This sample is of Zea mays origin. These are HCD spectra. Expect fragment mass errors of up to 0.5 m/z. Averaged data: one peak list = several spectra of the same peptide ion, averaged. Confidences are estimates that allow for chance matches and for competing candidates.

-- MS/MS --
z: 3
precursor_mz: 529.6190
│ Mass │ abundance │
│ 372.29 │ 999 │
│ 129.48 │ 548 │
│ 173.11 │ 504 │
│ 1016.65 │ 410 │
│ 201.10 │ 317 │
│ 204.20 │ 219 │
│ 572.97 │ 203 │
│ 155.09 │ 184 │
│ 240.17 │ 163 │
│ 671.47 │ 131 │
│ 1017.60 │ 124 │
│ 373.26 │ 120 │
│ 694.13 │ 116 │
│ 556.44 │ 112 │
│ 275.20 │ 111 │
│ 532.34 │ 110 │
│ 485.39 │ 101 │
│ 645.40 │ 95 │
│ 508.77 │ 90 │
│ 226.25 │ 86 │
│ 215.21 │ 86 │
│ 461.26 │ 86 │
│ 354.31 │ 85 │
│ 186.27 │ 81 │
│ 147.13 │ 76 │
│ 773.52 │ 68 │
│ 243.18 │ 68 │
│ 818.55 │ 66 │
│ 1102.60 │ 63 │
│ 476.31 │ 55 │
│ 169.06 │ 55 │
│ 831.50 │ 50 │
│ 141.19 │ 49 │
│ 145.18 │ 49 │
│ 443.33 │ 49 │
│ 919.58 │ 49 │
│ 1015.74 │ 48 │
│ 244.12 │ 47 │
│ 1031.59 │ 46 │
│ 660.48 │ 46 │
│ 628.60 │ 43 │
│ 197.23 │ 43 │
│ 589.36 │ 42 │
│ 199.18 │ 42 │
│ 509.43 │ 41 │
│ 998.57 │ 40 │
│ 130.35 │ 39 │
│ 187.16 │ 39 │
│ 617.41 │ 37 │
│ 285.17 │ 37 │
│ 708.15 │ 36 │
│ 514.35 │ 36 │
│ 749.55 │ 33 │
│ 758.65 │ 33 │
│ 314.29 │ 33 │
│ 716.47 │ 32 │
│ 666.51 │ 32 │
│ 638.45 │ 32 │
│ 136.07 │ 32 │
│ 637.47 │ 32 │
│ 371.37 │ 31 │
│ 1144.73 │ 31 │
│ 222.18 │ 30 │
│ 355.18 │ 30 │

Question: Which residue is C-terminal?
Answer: The residue is lysine (K).

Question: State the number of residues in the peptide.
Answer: 15 residues in total.

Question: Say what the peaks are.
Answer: y4 (372.29); a2 (173.11); y10 (1016.65); b2 (201.10); y2 (204.20); y11++ (572.97); y7 (671.47); y10 isotope (1017.60); y4 isotope (373.26); y13++ (694.13); y6 (556.44); y3 (275.20); y5 (485.39); y10++ (508.77); y4-H2O (354.31); y2-H2O (186.27); y1 (147.13); y5++ (243.18); y8 (818.55); b10 (1102.60); b4 (443.33); y9 (919.58); b9 (1031.59); y10-H2O (998.57); y14++ (758.65); b3 (314.29); y12++ (637.47); y11 (1144.73)

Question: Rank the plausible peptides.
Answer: {"AELEKPTFDAIPAGK": "very strong"}

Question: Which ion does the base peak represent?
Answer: m/z 372.29 = y4; the last 4 residues (PAGK), charge 1+.